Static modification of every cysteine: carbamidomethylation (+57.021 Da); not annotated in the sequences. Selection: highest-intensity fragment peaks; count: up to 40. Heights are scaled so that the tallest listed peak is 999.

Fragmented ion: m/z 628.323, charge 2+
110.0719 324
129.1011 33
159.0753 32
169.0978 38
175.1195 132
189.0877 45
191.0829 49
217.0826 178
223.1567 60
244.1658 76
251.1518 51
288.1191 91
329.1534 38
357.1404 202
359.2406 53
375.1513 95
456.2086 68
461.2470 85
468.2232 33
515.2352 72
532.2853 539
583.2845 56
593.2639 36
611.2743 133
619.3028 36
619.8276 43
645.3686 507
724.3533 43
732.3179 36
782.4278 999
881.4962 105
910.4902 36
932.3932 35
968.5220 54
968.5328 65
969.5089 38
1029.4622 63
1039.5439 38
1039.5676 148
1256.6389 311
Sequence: TDASVHIAANTR [secure]
Mods: none; Molecular formula: C51H86N18O19; Monoisotopic mass: 1254.6317 Da; Matched intensity: 78%; Bonds covered: 8 of 11; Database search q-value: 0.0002; Source protein: L-glyceraldehyde 3-phosphate reductase (gpr2, A0ABY3Z027); Species: Streptomyces rimosus; Neutral mass: 1254.631 Da
Fragment assignments:
  175.1195 y1 +R
  461.2470 y4 +ANT
  532.2853 y5 +A
  645.3686 y6 +I
  782.4278 y7 +H
  881.4962 y8 +V
  968.5220 y9 +S
  1039.5676 y10 +A
  217.0826 b2 +TD
  288.1191 b3 +A
  375.1513 b4 +S
  611.2743 b6 +VH
  357.1404 b4-H2O
  456.2086 b5-H2O
  593.2639 b6-H2O
  189.0877 a2
  583.2845 a6
  159.0753 int AS
  223.1567 int HI-CO
  251.1518 int HI
  110.0719 immonium H

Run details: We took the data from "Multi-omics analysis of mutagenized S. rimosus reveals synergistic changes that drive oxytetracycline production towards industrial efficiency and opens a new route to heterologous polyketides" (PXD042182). The analysed material came from Streptomyces rimosus subsp. rimosus. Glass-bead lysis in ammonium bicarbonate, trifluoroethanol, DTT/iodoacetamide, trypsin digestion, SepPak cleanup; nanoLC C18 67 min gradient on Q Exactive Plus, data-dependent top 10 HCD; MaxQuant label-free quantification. Digestion was done with trypsin. Note that fragments of known charge are reported as if singly charged.